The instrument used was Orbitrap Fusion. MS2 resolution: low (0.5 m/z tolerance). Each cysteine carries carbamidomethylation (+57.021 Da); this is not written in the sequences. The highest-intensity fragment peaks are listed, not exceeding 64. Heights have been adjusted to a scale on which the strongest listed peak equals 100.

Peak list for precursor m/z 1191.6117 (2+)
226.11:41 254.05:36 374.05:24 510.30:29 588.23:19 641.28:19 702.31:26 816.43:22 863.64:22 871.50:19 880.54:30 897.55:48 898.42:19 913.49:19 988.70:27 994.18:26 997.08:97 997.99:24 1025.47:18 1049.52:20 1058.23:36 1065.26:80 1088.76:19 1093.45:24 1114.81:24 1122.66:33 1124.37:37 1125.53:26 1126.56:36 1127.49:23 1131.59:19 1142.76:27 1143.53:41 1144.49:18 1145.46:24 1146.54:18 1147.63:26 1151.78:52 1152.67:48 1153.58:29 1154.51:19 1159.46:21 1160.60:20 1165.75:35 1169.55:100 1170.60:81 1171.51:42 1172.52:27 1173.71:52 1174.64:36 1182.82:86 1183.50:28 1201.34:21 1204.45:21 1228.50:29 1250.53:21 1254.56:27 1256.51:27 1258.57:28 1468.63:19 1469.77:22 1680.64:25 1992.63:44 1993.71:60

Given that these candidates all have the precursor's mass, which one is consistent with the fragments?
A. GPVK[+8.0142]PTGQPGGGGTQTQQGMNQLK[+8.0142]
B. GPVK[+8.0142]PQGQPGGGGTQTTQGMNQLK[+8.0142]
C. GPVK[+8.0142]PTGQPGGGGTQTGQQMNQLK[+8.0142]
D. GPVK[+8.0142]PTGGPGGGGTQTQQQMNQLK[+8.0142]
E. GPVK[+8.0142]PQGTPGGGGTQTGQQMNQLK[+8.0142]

Answer D: GPVK[+8.0142]PTGGPGGGGTQTQQQMNQLK[+8.0142].

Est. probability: 0.99
Interpreted peaks: 510.30 = y4; 641.28 = y5; 897.55 = y7; 1025.47 = y8; 1126.56 = y9; 1254.56 = y10; 1469.77 = y13; 1680.64 = y16; 1992.63 = y20; 997.08 = y20^2+; 1065.26 = y21^2+; 254.05 = b3; 588.23 = b6; 702.31 = b8; 913.49 = b11; 1256.51 = b15; 871.50 = b19^2+; 994.18 = b21^2+; 1058.23 = b22^2+; 880.54 = y7-17; 1468.63 = b17-17; 226.11 = a3; 1114.81 = y22^2+ or b23^2+; 1182.82 = precursor-18^2+; 898.42 = y7 isotope; 1127.49 = y9 isotope